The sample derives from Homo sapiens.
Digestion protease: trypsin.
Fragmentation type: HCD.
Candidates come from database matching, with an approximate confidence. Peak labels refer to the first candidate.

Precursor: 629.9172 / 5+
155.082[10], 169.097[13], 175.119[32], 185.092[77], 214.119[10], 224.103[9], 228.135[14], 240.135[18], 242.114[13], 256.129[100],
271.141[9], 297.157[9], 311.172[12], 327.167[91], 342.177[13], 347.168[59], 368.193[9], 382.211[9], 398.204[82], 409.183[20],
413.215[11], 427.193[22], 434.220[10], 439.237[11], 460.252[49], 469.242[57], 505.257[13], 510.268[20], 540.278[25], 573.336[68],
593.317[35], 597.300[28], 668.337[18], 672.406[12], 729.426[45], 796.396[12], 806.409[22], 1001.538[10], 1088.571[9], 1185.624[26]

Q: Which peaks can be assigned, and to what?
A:
175.119	y1
347.168	y3
460.252	y4
573.336	y5
672.406	y6
729.426	y7
1001.538	y10
1088.571	y11
1185.624	y12
593.317	y12^2+
806.409	y18^2+
185.092	b2
256.129	b3
327.167	b4
398.204	b5
469.242	b6
540.278	b7
597.300	b8
668.337	b9
796.396	b11
228.135	a3
155.082	int(PG)
169.097	int(AP)
214.119	int(AAA)
224.103	int(PGS-H2O)
240.135	int(AAP)
242.114	int(PGS)
271.141	int(AAAG)
297.157	int(AGAP)
311.172	int(AAPA)
382.211	int(PAAAA)
427.193	int(PGSGGA)

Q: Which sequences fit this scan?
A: (+42.01)-AAAAAAAGAAGSAAPAAAAGAPGSGGAPSGSQGVLIGDR
Match confidence: 0.99
Not ruled out: none close

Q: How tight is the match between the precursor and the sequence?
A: With a calculated m/z of 629.9182, the error comes to -1.7 ppm.